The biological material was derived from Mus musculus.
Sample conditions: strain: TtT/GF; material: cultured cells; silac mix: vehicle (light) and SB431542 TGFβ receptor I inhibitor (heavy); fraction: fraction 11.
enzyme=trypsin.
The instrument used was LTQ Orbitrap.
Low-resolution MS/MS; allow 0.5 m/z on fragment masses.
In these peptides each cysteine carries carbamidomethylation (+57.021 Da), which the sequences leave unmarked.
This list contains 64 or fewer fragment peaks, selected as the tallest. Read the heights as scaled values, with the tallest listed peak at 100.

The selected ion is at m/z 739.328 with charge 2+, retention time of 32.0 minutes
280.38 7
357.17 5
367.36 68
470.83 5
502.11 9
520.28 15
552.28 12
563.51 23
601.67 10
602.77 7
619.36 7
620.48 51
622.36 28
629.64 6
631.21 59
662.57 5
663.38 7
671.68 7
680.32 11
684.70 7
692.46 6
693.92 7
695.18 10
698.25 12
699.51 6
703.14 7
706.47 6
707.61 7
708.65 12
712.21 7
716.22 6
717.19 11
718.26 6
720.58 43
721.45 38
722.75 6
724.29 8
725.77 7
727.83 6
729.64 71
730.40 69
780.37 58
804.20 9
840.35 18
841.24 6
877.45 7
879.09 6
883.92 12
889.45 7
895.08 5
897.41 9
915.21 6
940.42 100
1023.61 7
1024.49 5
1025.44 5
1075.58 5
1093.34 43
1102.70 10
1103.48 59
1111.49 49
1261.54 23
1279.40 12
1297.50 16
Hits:
* SEGTYCCGPVSVR[Label:13C(6)] (confidence 99%)
Theoretical neutral mass: 1476.6433 Da; Share of listed intensity explained: 57%; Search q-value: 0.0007; Protein match: Protein-glutamine gamma-glutamyltransferase 2 (Tgm2, P21981); Measured neutral mass: 1476.641 Da
Fragment assignments:
357.17,b4-18
367.36,y3
470.83,y8(2+)
520.28,b5-18
552.28,y9(2+)
563.51,y5
620.48,y6
622.36,y11-18(2+)
631.21,y11(2+)
680.32,b6-18
698.25,b6
780.37,y7
840.35,b7-18
841.24,b7-18 iso1
897.41,b8-18
915.21,b8
940.42,y8
1093.34,b10-18
1103.48,y9
1111.49,b10
1261.54,y11
1297.50,b12